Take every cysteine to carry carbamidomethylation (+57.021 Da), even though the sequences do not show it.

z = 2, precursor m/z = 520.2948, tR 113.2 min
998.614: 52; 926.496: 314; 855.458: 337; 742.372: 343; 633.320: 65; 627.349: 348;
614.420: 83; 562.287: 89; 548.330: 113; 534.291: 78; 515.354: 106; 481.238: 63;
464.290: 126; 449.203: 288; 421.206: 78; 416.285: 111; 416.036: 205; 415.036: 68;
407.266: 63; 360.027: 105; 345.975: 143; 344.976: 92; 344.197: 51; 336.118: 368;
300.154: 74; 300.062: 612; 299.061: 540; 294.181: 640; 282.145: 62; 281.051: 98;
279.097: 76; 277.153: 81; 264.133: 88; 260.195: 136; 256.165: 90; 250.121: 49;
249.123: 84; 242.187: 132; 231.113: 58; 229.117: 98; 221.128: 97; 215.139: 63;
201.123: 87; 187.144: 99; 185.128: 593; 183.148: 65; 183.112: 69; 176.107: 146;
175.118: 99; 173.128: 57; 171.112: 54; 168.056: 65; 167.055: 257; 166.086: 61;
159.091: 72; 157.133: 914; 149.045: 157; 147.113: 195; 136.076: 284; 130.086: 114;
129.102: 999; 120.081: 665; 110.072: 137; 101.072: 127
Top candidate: LAIDYGIKF
Conf.: 50%
Alternatives: LALDYGIKF, 50%
I/L variants: identical fragment masses.
Labelled peaks for the first candidate:
  120.08 Imm-F
  136.08 Imm-Y
  157.13 a2
  166.09 y1
  171.11 int(GI)
  185.13 b2
  201.12 int(ID-CO)
  229.12 int(ID)
  242.19 int(IK)
  277.15 y2-NH3
  279.10 int(DY)
  294.18 y2
  300.15 int(AID)
  336.12 int(DYG)
  407.27 y3
  449.20 int(IDYG)
  464.29 y4
  627.35 y5
  633.32 b6
  742.37 y6
  855.46 y7
  926.50 y8

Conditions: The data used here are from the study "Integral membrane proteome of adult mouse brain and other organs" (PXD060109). Origin (species): Mus musculus. The sample: genotype: wild type; material: spleen; extract: integral membrane fraction (carbonate-extracted); time: adult. The digesting enzyme was trypsin.